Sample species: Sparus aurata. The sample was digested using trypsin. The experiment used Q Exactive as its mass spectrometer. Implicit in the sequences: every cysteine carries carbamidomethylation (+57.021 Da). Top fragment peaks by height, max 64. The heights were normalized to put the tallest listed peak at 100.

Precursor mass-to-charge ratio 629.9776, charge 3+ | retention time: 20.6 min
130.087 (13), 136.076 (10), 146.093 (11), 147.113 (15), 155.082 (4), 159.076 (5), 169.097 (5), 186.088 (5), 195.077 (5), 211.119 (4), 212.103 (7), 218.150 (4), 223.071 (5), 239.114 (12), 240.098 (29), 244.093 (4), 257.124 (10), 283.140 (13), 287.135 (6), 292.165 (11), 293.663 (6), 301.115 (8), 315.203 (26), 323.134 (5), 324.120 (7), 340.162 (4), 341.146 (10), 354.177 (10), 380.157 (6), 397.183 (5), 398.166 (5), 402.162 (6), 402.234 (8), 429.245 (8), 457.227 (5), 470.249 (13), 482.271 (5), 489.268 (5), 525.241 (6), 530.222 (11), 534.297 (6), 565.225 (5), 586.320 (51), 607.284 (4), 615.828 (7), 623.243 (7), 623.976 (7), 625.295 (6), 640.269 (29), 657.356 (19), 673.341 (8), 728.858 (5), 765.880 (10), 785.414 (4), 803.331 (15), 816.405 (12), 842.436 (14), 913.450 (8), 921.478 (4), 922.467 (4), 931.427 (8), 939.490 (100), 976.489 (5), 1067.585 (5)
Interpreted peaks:
939.490 y10
586.320 y6
640.269 b6-H2O
240.098 b2-NH3
315.203 y3
657.356 y7
147.113 y1
803.331 b7-H2O
842.436 y9
470.249 y10 2+
130.087 y1-NH3
283.140 internal-PGQ
239.114 b2-H2O
816.405 y16 2+
292.165 internal-YK
341.146 b3-NH3
354.177 internal-PGQA
136.076 immonium Y
765.880 y15 2+
257.124 b2
301.115 internal-GQD
402.234 y4
673.341 y13 2+
931.427 b8-H2O
623.976 p-H2O 3+
615.828 y12 2+
534.297 y11 2+
287.135 internal-QTG
402.162 internal-TGQD
293.663 y6 2+
525.241 b5-H2O
489.268 y5
397.183 b4-H2O
159.076 internal-TG
398.166 b4-NH3
728.858 y14-NH3 2+
169.097 internal-AP
186.088 internal-GQ
1067.585 y11
244.093 internal-QD
155.082 internal-PG
922.467 y10-NH3
921.478 y10-H2O
785.414 y8
340.162 b3-H2O
218.150 y2
607.284 b11-H2O 2+
Possible peptides:
#1 QQTGQDYKPGQAPSSPAK (99%)
Formula: C80H126N24O29
Mass error: -0.7 ppm
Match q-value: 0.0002
Species: Sparus aurata
Observed mass: 1886.911 Da